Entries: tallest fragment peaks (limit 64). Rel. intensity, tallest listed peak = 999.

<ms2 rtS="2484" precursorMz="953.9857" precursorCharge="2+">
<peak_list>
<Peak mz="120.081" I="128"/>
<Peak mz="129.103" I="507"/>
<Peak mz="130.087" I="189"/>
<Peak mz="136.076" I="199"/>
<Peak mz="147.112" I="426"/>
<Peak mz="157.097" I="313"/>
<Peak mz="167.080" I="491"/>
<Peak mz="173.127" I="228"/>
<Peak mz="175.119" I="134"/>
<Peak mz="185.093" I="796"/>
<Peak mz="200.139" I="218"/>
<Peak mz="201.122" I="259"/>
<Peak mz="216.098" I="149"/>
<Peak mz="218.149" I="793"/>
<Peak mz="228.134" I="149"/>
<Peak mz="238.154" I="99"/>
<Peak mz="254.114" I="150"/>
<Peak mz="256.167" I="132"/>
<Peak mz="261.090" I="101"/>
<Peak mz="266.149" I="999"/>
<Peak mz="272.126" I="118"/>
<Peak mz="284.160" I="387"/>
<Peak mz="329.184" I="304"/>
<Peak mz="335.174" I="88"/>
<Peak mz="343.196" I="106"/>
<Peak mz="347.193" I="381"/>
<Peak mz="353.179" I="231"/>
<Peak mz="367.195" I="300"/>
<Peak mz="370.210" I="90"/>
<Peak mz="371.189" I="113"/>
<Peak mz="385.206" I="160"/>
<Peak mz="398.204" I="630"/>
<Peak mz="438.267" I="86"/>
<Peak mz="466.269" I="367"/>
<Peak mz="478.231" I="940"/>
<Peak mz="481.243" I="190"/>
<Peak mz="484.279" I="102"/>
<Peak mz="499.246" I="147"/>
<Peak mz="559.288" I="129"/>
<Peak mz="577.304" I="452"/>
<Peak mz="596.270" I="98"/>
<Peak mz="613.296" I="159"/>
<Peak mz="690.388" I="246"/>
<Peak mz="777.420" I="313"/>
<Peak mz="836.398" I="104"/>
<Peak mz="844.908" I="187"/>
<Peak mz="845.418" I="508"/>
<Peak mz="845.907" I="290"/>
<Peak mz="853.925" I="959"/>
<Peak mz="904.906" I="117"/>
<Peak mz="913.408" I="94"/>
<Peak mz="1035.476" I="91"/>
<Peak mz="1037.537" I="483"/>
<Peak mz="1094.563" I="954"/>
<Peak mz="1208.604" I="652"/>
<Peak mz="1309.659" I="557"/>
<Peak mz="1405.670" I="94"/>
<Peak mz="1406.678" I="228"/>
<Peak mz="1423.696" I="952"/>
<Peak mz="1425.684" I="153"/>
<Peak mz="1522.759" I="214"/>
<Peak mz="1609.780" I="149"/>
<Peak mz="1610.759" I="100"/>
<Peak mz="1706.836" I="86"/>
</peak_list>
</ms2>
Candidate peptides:
1) LSPSVNTNGPYSLVMEAK, probability 0.99
Mods: none | Molecular formula: C83H135N21O28S | Monoisotopic mass: 1905.9506 Da | Matched intensity: 86% | Protein: EP1-like glycoprotein 3 (At1g78850, Q9ZVA4) | Organism: Arabidopsis thaliana
Peak assignments:
  129.103 y1-H2O
  130.087 y1-NH3
  136.076 Y immonium
  147.112 y1
  157.097 internal SP-CO
  167.080 internal SP-H2O
  173.127 a2
  185.093 internal SP
  200.139 y2-H2O
  201.122 b2
  216.098 internal NT
  218.149 y2
  254.114 internal SPS-H2O
  261.090 internal ME
  266.149 internal PSV-H2O
  272.126 internal SPS
  284.160 internal PSV
  329.184 y3-H2O
  347.193 y3
  367.195 b4-H2O
  385.206 b4
  398.204 internal PSVN
  466.269 b5-H2O
  478.231 y4
  484.279 b5
  559.288 y5-H2O
  577.304 y5
  613.296 internal PSVNTN
  690.388 y6
  777.420 y7
  844.908 y16-H2O 2+
  845.418 y16-NH3 2+
  853.925 y16 2+
  1037.537 y9
  1094.563 y10
  1208.604 y11
  1309.659 y12
  1405.670 y13-H2O
  1406.678 y13-NH3
  1423.696 y13
  1522.759 y14
  1609.780 y15
  1706.836 y16

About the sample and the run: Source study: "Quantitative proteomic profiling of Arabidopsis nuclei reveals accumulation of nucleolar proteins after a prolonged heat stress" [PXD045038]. This sample is of Arabidopsis thaliana origin. Recorded for this sample: strain: Col-0; material: seedling nuclei; time: 15-day-old seedlings; medium: MS medium with 1% sucrose; extract: nuclear protein extract. The protease used was trypsin. The spectra were recorded on Q Exactive Plus.